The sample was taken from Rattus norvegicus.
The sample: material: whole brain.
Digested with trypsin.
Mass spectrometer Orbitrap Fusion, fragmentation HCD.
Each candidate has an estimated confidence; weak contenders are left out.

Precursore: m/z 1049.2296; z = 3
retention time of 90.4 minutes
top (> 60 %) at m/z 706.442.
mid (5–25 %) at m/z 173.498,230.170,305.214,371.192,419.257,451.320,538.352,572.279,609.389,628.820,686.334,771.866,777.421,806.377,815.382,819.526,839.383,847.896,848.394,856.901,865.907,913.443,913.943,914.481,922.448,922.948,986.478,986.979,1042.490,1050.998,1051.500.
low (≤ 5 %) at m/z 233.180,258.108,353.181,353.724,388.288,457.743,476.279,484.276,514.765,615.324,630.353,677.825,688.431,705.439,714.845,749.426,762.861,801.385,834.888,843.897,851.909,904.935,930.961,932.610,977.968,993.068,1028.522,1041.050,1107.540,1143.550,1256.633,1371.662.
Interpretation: [TMTpro]-NGPGFHNDIDGNSTIQELLIPASK[TMTpro]
Assignment confidence: high
Molecular formula: C126[13C]14H223N33[15N]4O44
Calculated monoisotopic mass: 3144.6701 Da
Mass error: -1.0 ppm
Cleavages seen: 22 of 23
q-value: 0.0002
Source protein: Far upstream element binding protein 3 (Fubp3, G3V829)
Taxon: Rattus norvegicus
Residues whose order the peaks leave open: P3-G4
Peak labels:
  258.11 int(QE)
  305.21 intact tag
  353.18 int(IQE-H2O)
  353.72 y4²⁺
  371.19 int(IQE)
  419.26 b1
  451.32 y1
  457.74 b6²⁺
  476.28 b2
  484.28 int(IQEL)
  514.77 b7²⁺
  538.35 y2
  572.28 b8²⁺
  609.39 y3
  628.82 b9²⁺
  630.35 b4
  677.83 b10-NH3²⁺
  686.33 b10²⁺
  688.43 y4-H2O
  706.44 y4
  714.85 b11²⁺
  749.43 a5
  762.86 b12-H2O²⁺
  771.87 b12²⁺
  777.42 b5
  806.38 b13-H2O²⁺
  815.38 b13²⁺
  819.53 y5
  856.90 b14-H2O²⁺
  865.91 b14²⁺
  913.44 b15-H2O²⁺
  913.94 b15-NH3²⁺
  914.48 b6
  922.45 b15²⁺
  922.95 b15²⁺ 13C
  932.61 y6
  977.97 b16-NH3²⁺
  986.48 b16²⁺
  986.98 b16²⁺ 13C
  993.07 y16-H2O²⁺
  1028.52 b7
  1042.49 b17-NH3²⁺
  1051.00 b17²⁺
  1051.50 b17²⁺ 13C
  1107.54 b18²⁺
  1143.55 b8
  1256.63 b9
  1371.66 b10